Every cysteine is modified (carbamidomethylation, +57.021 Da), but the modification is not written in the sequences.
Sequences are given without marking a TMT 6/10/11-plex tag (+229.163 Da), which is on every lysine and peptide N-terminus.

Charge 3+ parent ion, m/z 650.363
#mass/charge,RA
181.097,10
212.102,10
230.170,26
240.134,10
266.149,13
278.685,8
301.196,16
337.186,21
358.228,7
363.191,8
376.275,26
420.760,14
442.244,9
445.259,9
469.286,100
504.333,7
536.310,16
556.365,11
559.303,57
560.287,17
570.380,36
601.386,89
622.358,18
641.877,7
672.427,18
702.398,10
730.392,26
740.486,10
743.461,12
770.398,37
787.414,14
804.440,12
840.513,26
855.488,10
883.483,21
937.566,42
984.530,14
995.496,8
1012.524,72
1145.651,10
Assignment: QSNPNLEPPAAPQK
Assignment confidence: secure
Modified residues: only the fixed ones
Formula: C80[13C]8H143N21[15N]2O26
Theoretical neutral mass: 1948.0784 Da
Matched intensity: 75%
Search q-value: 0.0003
Protein's organism: Chaetomium thermophilum
Residues the ladder does not order: P4-N5
Marked peaks: 212.102 is NP internal; 230.170 is intact tag; 240.134 is PAA internal; 266.149 is PPA internal; 301.196 is y3^2; 337.186 is PPAA internal; 358.228 is b1; 376.275 is y1; 420.760 is y6^2; 445.259 is b2; 469.286 is y7^2; 504.333 is y2; 559.303 is b3; 601.386 is y3; 672.427 is y4; 743.461 is y5; 770.398 is b5; 840.513 is y6; 855.488 is a6; 883.483 is b6; 937.566 is y7; 984.530 is a7; 995.496 is b7-17; 1012.524 is b7
Apparently also in the isolation window: NTDGLPPK, charge 2, m/z 650.39; its peaks: 560.287 is b3; 570.380 is y3; 730.392 is b5; 740.486 is y5

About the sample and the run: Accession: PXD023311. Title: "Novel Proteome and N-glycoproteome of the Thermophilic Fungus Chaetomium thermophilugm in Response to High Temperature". This one is from Thermochaetoides thermophila. Experimental condition: strain: CGMCC 3.17990; material: mycelium; medium: CCM medium; time: 3 days growth; temperature: 30, 50 and 55 °C mixed in one TMT set; fraction: 18. The protein sample was treated with trypsin for digestion. Precursors were fragmented using HCD; instrument: Q Exactive Plus.